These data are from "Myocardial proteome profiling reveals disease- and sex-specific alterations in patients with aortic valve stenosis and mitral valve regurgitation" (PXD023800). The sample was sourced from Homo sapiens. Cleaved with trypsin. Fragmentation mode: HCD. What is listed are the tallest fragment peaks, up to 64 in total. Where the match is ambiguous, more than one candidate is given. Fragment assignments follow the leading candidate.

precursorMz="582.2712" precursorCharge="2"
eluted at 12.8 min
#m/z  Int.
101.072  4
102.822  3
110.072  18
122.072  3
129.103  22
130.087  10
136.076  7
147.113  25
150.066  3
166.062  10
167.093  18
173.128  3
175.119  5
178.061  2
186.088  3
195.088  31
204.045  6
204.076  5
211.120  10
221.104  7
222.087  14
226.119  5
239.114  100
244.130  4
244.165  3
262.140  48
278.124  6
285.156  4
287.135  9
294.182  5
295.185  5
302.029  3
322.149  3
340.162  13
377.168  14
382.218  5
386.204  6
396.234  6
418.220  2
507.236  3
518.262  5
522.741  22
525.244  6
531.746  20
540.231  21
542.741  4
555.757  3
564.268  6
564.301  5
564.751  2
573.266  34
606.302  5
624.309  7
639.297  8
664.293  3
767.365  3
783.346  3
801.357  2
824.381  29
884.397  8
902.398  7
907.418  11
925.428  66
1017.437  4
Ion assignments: {"y1": 147.11, "y2": 262.14, "y3": 377.17, "y4": 540.23, "y5": 639.30, "y6": 767.37, "y7": 824.38, "y8": 925.43, "y9^2": 531.75, "b2": 239.11, "b3": 340.16, "b5": 525.24, "b6": 624.31, "b8": 902.40, "b9": 1017.44, "y1-18": 129.10, "y1-17": 130.09, "y2-18": 244.13, "y8-18": 907.42, "y9-18^2": 522.74, "b2-18": 221.10, "b3-18": 322.15, "b5-18": 507.24, "b6-18": 606.30, "b8-18": 884.40, "a2": 211.12, "precursor-18^2": 573.27, "internal GQ": 186.09, "internal GQV": 285.16, "internal TGQ": 287.14, "internal TGQV": 386.20, "Q immonium": 101.07, "H immonium": 110.07, "Y immonium": 136.08}
Peptide candidates: {"THTGQVYDDK": "firm"}
Precursor mass error: +2.0 ppm; Share of listed intensity explained: 76%; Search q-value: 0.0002; Taxon: Homo sapiens; Observed mass: 1162.528 Da